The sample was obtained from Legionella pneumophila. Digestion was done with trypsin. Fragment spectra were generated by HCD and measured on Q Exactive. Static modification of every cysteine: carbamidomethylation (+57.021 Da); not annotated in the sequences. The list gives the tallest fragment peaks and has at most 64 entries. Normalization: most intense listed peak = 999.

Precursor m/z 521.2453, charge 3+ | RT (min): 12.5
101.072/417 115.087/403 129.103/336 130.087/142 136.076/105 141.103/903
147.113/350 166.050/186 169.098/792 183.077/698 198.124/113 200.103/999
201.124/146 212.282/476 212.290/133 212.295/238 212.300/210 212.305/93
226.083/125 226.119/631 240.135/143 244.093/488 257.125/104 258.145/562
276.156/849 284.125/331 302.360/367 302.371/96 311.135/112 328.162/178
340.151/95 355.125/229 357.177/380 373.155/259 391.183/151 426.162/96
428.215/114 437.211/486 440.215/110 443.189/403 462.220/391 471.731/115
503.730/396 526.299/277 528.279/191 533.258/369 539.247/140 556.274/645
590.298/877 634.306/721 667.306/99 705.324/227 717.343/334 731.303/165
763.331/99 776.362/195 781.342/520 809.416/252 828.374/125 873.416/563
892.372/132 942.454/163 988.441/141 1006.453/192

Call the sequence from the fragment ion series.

For the precursor at m/z 521.2453 in charge state 3+, the neutral mass is 1560.714 Da.

y series (read from the C-terminus; start 19.018, water plus a proton):
y1 147.113: +128.095 = K
y2 276.156: +129.043 = E
y3 391.183: +115.027 = D
y4 462.220: +71.037 = A
y5 533.258: +71.038 = A
y6 634.306: +101.048 = T
y7 781.342: +147.036 = M(+15.99)
y9 1006.453: +225.111 = perhaps P + Q (order unknown)
Intact peptide (MH+) less the final y ion: 555.27 = an unassigned stretch

Start at 1.007 (a proton) and follow the b series from the N-terminus:
b2 200.103: +199.096 = perhaps A + Q (order unknown)
b3 328.162: +128.059 = Q
b4 443.189: +115.027 = D
b5 556.274: +113.085 = L/I

Together the steps give <gap 199.096>QDL<gap 225.111>M(ox)TAADEK, with each open stretch written as its mass. Any L could be I.

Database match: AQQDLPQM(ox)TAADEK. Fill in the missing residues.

Gap 199.096 -> AQ (199.096)
Gap 225.111 -> PQ (225.111)
Total: 1560.709 Da calculated, 1560.714 Da from the precursor.

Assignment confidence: confident, 99%
Fragment ions: 200.10 is b2+; 276.16 is y2+; 634.31 is y6+; 183.08 is b2-NH3+; 556.27 is b5+; 226.12 is int. PQ; 258.15 is y2-H2O+; 781.34 is y7+; 244.09 is int. QD; 101.07 is imm Q; 443.19 is b4+; 503.73 is y9++; 462.22 is y4+; 357.18 is int. QDL; 533.26 is y5+; 147.11 is y1+; 129.10 is y1-H2O+; 717.34 is y7-CH4SO+; 373.16 is int. PQM(ox); 1006.45 is y9+; 528.28 is a5+; 328.16 is b3+; 942.45 is y9-CH4SO+; 391.18 is y3+; 130.09 is y1-NH3+; 988.44 is y9-H2O+; 539.25 is b5-NH3+; 892.37 is y8-NH3+; 471.73 is y9-CH4SO++; 198.12 is int. PQ-CO; 311.14 is b3-NH3+; 257.13 is int. QQ; 763.33 is y7-H2O+; 426.16 is b4-NH3+